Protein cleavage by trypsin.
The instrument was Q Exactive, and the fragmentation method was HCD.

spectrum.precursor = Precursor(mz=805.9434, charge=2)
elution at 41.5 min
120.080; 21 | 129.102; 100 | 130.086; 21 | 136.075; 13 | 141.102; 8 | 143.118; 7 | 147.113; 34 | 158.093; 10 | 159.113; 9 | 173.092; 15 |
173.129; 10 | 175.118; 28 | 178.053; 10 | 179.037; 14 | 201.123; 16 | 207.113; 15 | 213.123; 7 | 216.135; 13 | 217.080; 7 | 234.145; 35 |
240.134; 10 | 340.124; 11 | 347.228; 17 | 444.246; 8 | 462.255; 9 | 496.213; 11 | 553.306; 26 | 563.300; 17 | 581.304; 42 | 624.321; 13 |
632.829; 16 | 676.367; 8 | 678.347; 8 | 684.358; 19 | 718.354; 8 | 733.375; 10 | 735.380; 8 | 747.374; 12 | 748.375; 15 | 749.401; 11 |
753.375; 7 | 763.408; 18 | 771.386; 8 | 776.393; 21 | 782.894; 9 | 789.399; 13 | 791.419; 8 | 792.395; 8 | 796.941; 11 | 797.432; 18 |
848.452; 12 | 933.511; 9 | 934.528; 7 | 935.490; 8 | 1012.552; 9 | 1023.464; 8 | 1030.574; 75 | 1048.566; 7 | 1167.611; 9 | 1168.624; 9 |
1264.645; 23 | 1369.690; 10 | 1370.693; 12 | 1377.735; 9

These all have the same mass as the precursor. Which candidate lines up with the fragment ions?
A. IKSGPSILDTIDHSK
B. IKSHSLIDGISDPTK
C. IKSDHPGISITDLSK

Option C. Matched b and y fragment ions: 6 for A, 4 for B and 21 for C.

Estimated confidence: 0.99
Fragment matches:
| m/z | ion |
|---|---|
| 129.10 | y1-H2O |
| 130.09 | y1-NH3 |
| 147.11 | y1 |
| 173.13 | int. IS-CO |
| 201.12 | int. IS |
| 216.14 | y2-H2O |
| 217.08 | int. TD |
| 234.15 | y2 |
| 340.12 | int. SDH |
| 347.23 | y3 |
| 444.25 | b4 |
| 462.26 | y4 |
| 553.31 | a5 |
| 563.30 | y5 |
| 581.30 | b5 |
| 624.32 | b12-NH3 2+ |
| 632.83 | b12 2+ |
| 678.35 | b6 |
| 718.35 | b7-NH3 |
| 735.38 | b7 |
| 749.40 | y14 2+ |
| 763.41 | y7 |
| 796.94 | precursor-H2O 2+ |
| 797.43 | precursor-NH3 2+ |
| 848.45 | b8 |
| 933.51 | y9 |
| 934.53 | y9 13C |
| 935.49 | b9 |
| 1012.55 | y10-H2O |
| 1030.57 | y10 |
| 1048.57 | b10 |
| 1167.61 | y11 |
| 1168.62 | y11 13C |
| 1264.65 | b12 |
| 1369.69 | y13 |
| 1370.69 | y13 13C |
| 1377.74 | b13 |